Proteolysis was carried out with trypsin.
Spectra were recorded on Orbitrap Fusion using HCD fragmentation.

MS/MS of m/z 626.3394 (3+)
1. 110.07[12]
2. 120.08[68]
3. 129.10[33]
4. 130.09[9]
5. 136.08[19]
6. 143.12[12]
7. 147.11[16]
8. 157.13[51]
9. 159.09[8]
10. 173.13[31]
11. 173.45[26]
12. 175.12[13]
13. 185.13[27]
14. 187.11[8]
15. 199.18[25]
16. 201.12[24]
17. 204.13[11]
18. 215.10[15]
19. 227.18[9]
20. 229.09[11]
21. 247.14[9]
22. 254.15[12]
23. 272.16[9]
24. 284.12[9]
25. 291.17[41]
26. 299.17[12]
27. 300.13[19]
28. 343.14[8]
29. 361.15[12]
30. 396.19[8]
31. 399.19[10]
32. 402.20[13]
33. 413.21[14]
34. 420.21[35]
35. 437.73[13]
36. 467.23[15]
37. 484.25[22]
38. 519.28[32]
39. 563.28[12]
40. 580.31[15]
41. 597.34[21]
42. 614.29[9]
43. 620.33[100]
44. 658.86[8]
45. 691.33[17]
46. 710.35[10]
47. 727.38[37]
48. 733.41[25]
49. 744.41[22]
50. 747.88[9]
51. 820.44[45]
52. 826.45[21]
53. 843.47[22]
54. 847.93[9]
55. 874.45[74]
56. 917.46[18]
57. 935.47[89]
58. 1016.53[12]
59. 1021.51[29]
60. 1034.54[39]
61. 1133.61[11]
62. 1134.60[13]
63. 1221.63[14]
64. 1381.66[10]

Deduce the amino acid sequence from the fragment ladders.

From precursor m/z 626.3394 and charge 3+, the neutral mass comes to 1875.996 Da.

y series, read from the C-terminus, starting from water plus a proton (19.018):
y1 147.11: +128.09 = K
y2 204.13: +57.02 = G
y3 291.17: +87.04 = S
y4 420.21: +129.04 = E
y5 519.28: +99.07 = V
y6 620.33: +101.05 = T
y7 733.41: +113.08 = L/I
y8 820.44: +87.03 = S
y9 935.47: +115.03 = D
y10 1034.54: +99.07 = V
y11 1133.61: +99.07 = V
Subtract the last y ion from the whole peptide (MH+): 743.39 = unidentified residues

b-ion series, N-terminus onward, starting at 1.007 (a proton):
b2 185.13: +184.12 = possibly A + L/I (order not shown)
b3 299.17: +114.04 = N
b4 413.21: +114.04 = N
b5 484.25: +71.04 = A
b6 597.34: +113.09 = L/I
b7 744.41: +147.07 = F
b8 843.47: +99.06 = V

Combined: <184.12>NNALFVVDSLTVESGK. These steps give only the mass of each gap. Any L could be I.

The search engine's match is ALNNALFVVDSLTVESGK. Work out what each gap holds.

Gap 184.12 -> AL (184.121)
Total: 1875.994 Da calculated, 1875.996 Da from the precursor.

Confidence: very strong, 99%
Peak identities:
147.11  y1
204.13  y2
291.17  y3
420.21  y4
519.28  y5
620.33  y6
733.41  y7
820.44  y8
935.47  y9
1034.54  y10
1133.61  y11
185.13  b2
299.17  b3
413.21  b4
484.25  b5
597.34  b6
744.41  b7
843.47  b8
129.10  y1-H2O
130.09  y1-NH3
187.11  y2-NH3
402.20  y4-H2O
917.46  y9-H2O
1016.53  y10-H2O
396.19  b4-NH3
467.23  b5-NH3
580.31  b6-NH3
727.38  b7-NH3
826.45  b8-NH3
157.13  a2
173.13  internal SL-CO
201.12  internal SL
215.10  internal VD
229.09  internal NN
247.14  internal FV
300.13  internal NNA
120.08  Imm-F
Likely also present: LASLIC[Carbamidomethyl]SLFPEMDKVR (3+, m/z 627.00): y1 175.12, b3 272.16, y7 874.45, y8 1021.51, y9 1134.60, y10 1221.63, y11 1381.66